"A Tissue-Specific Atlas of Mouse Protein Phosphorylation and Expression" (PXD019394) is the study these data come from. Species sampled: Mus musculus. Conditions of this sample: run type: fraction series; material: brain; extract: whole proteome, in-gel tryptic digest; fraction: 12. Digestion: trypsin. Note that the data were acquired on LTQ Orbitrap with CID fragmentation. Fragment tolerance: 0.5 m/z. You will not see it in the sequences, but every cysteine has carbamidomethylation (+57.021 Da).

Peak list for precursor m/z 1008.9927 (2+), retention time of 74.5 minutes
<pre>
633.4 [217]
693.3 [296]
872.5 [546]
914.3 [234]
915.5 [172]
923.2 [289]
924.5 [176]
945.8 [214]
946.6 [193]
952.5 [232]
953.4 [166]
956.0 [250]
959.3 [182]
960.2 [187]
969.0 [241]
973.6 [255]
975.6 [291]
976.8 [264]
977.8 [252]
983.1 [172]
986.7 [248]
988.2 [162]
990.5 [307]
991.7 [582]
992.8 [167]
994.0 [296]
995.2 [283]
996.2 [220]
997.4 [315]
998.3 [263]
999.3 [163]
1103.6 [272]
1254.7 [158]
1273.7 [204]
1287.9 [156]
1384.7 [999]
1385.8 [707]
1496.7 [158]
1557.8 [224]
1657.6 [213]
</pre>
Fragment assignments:
| m/z | ion |
|---|---|
| 1103.6 | y9 |
| 1384.7 | y12 +PPS |
| 952.5 | y16(2+) |
| 633.4 | b5 |
| 914.3 | b8 +PPS |
| 1496.7 | b13 |
| 915.5 | b8 M+1 |
| 1385.8 | y12 M+1 |
Peptide call: IPDFCPPSPEQIDQFVK
Match confidence: 90%
Other contenders: none found
Elemental formula: C92H137N21O28S; Calculated mass: 2015.9663 Da; Intensity explained: 27%; Cleavages seen: 4 of 16; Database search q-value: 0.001; From protein: Dual specificity protein phosphatase 23 (Dusp23, Q6NT99); Taxon: Mus musculus; Residues whose order the peaks leave open: P2-C5, P6-S8, P9-D13, Q14-K17